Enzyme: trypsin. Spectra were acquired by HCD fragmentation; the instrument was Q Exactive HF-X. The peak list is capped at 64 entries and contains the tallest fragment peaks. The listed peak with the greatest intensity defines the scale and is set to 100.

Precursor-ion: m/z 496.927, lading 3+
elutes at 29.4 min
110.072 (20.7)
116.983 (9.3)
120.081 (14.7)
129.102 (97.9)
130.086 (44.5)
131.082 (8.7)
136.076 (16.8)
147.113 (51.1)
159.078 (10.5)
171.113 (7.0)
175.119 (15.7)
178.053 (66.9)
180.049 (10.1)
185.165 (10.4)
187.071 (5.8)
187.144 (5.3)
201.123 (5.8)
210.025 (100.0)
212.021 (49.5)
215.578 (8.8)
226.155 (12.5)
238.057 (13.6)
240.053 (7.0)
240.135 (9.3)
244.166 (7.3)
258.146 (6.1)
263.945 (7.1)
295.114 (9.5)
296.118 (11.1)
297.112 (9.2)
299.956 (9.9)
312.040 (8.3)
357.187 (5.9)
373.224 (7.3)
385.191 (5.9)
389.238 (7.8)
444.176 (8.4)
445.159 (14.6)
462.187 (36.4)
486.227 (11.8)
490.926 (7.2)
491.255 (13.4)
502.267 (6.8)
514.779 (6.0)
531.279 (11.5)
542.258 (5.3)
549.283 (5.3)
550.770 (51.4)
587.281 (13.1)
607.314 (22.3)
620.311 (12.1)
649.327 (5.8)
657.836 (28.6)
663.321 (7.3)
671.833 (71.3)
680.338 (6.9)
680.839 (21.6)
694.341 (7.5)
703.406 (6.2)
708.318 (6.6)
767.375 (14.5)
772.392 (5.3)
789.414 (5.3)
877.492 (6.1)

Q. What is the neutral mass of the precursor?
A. The m/z less the proton mass (1.00728), all multiplied by 3, is 1487.759 Da.

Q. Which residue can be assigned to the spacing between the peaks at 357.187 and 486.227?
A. They sit 129.040 apart, and that matches glutamate (E) (residue mass 129.043).

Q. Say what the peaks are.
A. 147.113 is y_1, 389.238 is y_3, 789.414 is y_6, 502.267 is y_8++, 357.187 is b_3, 486.227 is b_4, 587.281 is b_5, 550.770 is b_9++, 607.314 is b_10++, 671.833 is b_11++, 129.102 is y_1-H2O, 130.086 is y_1-NH3, 258.146 is y_2-H2O, 772.392 is y_6-NH3, 657.836 is y_11-H2O++, 542.258 is b_9-NH3++, 663.321 is b_11-NH3++, 490.926 is p-H2O+++, 491.255 is p-NH3+++

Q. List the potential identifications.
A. RAEETIERDLEK - 99%

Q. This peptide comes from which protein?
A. Helicase ATP-binding domain-containing protein (Esi_0381_0009, D7FZQ4), residues 135 to 146.

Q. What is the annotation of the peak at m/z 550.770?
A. m/z 550.770 = b_9++; the first 9 residues (RAEETIERD), charge 2+.

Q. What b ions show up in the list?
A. b3, b4, b5, b9, b10 and b11.